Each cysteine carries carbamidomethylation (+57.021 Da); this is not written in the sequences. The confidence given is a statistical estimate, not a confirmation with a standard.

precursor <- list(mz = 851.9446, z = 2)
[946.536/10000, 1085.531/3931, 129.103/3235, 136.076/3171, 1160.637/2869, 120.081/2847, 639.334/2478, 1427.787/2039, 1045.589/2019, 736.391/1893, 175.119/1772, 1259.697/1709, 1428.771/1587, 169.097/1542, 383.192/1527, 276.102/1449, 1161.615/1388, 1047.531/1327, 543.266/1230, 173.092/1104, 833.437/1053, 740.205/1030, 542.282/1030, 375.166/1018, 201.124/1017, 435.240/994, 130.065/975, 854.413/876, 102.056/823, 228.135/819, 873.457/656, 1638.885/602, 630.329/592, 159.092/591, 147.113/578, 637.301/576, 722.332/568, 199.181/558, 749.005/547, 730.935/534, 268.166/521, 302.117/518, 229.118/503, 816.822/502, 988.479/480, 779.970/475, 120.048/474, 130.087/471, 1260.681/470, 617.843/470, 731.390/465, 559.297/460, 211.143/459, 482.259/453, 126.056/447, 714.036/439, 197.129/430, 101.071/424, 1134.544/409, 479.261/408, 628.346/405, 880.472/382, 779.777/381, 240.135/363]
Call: AGM[Oxidation]PAVDVPISTLPYR
Confidence: 0.99
Mods: oxidation on M3
Chemical formula: C76H123N19O23S
Bond coverage: 9 of 15
Neutral mass: 1701.875 Da
Order not fixed by the main ion series: A1-M3, P4-A5, S11-L13, P14-Y15
Fragment matches: a2 at 101.071, imm. Y at 136.076, int(PA) at 169.097, y1 at 175.119, int(VP) at 197.129, int(IS) at 201.124, int(PI) at 211.143, int(PAV) at 268.166, b3 at 276.102, int(GM[Oxidation]P) at 302.117, int(PAVD) at 383.192, y3 at 435.240, b6-CH4SO at 479.261, int(PAVDV) at 482.259, b6 at 543.266, y6 at 736.391, b9 at 854.413, y8 at 946.536, y9 at 1045.589, y10 at 1160.637, y11 at 1259.697, y13 at 1427.787

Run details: The origin of the sample is Trypanosoma brucei. Conditions of this sample: material: cells; time: bloodstream form. The digest was prepared with trypsin. Instrument of acquisition: Q Exactive. The peak lists were processed by MaxQuant, which moves fragments of known charge to their 1+ m/z.